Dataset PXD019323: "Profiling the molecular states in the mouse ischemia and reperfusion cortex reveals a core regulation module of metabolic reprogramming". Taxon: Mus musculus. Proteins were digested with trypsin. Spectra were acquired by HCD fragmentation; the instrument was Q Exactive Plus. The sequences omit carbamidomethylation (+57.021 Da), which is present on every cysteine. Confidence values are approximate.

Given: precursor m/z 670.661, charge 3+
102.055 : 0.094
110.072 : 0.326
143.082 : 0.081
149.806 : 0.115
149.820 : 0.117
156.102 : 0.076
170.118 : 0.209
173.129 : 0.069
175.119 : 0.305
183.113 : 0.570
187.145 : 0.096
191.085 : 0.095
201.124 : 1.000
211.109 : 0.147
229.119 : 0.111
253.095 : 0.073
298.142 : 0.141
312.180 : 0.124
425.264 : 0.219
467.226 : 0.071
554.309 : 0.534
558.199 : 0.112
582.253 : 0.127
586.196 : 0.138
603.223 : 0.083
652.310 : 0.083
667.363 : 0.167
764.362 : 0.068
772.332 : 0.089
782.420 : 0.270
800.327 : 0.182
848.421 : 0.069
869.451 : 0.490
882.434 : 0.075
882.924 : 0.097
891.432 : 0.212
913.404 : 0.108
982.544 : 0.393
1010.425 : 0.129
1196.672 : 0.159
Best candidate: EVSMDDHK(+86.04)LSLDELHR (0.90)
Explained intensity: 70%; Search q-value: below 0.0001; Source protein: Sodium/potassium-transporting ATPase subunit alpha-1 (Atp1a1, Q8VDN2)
Peak annotations: 102.055: a1 | 110.072: H immonium | 175.119: y1 | 201.124: a2 | 211.109: b2-18 | 229.119: b2 | 253.095: int DH | 298.142: b3-18 | 312.180: y2 | 425.264: y3 | 467.226: int DHK(+86.04) | 554.309: y4 | 582.253: int DDHK(+86.04) | 652.310: y5-17 | 667.363: y10^2 | 782.420: y6 | 869.451: y7 | 882.434: y14-18^2 | 882.924: y14-17^2 | 891.432: y14^2 | 982.544: y8 | 1010.425: b8-18 | 1196.672: y9